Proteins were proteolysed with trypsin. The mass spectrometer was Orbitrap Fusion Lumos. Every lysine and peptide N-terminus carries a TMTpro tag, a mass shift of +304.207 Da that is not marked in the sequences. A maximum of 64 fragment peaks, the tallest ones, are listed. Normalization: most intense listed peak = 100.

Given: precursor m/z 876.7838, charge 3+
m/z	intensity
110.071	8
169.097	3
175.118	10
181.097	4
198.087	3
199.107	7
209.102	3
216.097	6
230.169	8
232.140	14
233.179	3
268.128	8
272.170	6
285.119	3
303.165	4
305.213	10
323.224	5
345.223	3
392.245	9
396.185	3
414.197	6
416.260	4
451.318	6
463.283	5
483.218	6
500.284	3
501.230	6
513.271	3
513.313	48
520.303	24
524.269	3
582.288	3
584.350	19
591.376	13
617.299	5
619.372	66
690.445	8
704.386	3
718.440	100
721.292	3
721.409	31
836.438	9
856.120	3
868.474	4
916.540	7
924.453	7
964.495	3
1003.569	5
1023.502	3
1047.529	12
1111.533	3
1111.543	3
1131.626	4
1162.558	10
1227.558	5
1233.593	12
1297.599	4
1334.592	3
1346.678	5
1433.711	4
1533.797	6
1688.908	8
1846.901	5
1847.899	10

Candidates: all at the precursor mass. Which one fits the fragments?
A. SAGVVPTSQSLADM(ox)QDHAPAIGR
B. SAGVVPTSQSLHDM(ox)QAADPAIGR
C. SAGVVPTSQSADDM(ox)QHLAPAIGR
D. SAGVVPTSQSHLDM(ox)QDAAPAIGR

Answer: A (SAGVVPTSQSLADM(ox)QDHAPAIGR).

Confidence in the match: 99%
What each peak is:
718.440 b5+
619.372 b4+
513.313 y5+
721.409 y7+
520.303 b3+
584.350 y6+
232.140 y2+
591.376 a4+
1233.593 y12-CH4SO+
1047.529 y10-CH4SO+
1162.558 y11-CH4SO+
305.213 cleaved tag
175.118 y1+
392.245 b1+
836.438 y8+
110.071 imm(H)
690.445 a5+
916.540 b7+
199.107 internal PT
501.230 internal PTSQS
414.197 internal PTSQ
216.097 internal SQ
1003.569 b8+
1346.678 y13-CH4SO+
463.283 b2+
1846.901 y18-CH4SO+
1433.711 y14-CH4SO+
1297.599 y12+
1131.626 b9+
181.097 internal PT-H2O
416.260 y4+
704.386 y7-NH3+
198.087 internal SQ-H2O
964.495 y9+
209.102 internal HA
345.223 y3+
1111.533 y10+
169.097 internal AP